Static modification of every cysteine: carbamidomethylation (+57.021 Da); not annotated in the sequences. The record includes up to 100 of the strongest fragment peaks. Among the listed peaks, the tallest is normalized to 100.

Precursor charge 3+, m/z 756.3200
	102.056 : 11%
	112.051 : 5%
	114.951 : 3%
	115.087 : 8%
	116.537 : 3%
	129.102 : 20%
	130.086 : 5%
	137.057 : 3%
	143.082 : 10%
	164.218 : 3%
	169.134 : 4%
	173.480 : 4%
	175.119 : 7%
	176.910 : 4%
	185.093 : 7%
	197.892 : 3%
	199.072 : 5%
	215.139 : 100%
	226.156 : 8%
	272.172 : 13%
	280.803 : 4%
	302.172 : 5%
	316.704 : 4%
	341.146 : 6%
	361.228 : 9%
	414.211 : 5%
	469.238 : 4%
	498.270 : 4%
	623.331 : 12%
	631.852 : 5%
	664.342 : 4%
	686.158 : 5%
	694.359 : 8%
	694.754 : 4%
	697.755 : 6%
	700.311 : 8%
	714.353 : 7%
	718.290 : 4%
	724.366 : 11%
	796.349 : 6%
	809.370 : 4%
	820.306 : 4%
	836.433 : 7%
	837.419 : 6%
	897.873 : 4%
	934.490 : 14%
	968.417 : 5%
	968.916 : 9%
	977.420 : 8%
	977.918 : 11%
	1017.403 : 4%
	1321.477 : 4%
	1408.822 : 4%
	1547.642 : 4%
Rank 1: unidentified

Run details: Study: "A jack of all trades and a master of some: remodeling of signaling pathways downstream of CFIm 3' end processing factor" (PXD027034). The sample material stems from Homo sapiens. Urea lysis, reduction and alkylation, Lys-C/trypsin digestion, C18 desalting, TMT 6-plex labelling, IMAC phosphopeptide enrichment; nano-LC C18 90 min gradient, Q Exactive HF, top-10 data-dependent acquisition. Spectrometer: Q Exactive HF.